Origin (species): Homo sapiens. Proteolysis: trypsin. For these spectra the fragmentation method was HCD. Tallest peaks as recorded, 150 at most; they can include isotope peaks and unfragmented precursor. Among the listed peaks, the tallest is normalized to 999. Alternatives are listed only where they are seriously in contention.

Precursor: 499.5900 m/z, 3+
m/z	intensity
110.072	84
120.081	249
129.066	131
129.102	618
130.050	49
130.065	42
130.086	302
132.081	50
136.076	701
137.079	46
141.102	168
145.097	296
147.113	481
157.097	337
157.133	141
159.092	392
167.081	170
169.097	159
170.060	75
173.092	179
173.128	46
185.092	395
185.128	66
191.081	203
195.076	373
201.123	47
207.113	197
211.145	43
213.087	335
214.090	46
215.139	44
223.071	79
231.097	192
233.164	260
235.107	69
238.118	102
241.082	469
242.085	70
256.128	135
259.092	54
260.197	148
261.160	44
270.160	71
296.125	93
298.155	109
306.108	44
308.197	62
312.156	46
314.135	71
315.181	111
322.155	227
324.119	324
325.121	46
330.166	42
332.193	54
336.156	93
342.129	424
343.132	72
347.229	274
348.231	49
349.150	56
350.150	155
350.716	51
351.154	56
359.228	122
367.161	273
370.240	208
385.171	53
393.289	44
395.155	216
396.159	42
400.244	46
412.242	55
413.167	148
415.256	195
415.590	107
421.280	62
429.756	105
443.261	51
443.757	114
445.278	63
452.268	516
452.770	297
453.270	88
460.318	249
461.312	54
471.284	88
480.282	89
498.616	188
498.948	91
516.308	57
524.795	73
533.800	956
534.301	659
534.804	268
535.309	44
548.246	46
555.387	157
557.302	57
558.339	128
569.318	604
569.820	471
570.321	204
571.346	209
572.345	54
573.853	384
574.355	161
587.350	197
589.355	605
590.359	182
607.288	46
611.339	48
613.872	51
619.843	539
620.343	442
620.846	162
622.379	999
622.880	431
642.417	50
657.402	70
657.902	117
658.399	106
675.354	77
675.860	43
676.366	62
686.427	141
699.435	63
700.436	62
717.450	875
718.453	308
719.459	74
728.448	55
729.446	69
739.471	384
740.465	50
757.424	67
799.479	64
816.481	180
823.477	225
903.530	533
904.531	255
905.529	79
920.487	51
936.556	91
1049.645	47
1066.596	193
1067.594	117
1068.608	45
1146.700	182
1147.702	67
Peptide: EETAYWKELSLK
ID confidence: 99%
Modified residues: none
Chemical formula: C69H105N15O22
Matched intensity: 58%
Cleavages seen: 10 of 11
Organism: Homo sapiens
Observed mass: 1495.748 Da
Residues the ladder does not order: none
Fragment matches:
129.10  y1-H2O
130.09  y1-NH3
136.08  Imm-Y
137.08  Imm-Y isotope
145.10  internal TA-CO
147.11  y1
159.09  Imm-W
173.09  internal TA
173.13  internal LS-CO
201.12  internal LS
207.11  internal AY-CO
231.10  a2
235.11  internal AY
241.08  b2-H2O
242.09  b2-H2O isotope
259.09  b2
260.20  y2
312.16  internal ELS-H2O
315.18  internal WK
322.16  internal YW-CO
330.17  internal ELS
336.16  internal TAY
342.13  b3-H2O
343.13  b3-H2O isotope
347.23  y3
348.23  y3 isotope
350.15  internal YW
350.72  y6-NH3^2
351.15  internal YW isotope
359.23  y6^2
413.17  b4-H2O
443.26  y7-H2O^2
443.76  y7-NH3^2
452.27  y7^2
452.77  y7^2 isotope
453.27  y7^2 2nd isotope
460.32  y4
524.80  y8-H2O^2
533.80  y8^2
534.30  y8^2 isotope
534.80  y8^2 2nd isotope
535.31  y8^2 3rd isotope
569.32  y9^2
569.82  y9^2 isotope
570.32  y9^2 2nd isotope
571.35  y5-H2O
572.35  y5-H2O isotope
589.36  y5
590.36  y5 isotope
607.29  internal YWKE
619.84  y10^2
620.34  y10^2 isotope
620.85  y10^2 2nd isotope
675.35  y11-H2O^2
675.86  y11-H2O^2 isotope
676.37  y11-H2O^2 2nd isotope
699.44  y6-H2O
717.45  y6
718.45  y6 isotope
719.46  y6 2nd isotope
903.53  y7
904.53  y7 isotope
905.53  y7 2nd isotope
1066.60  y8
1067.59  y8 isotope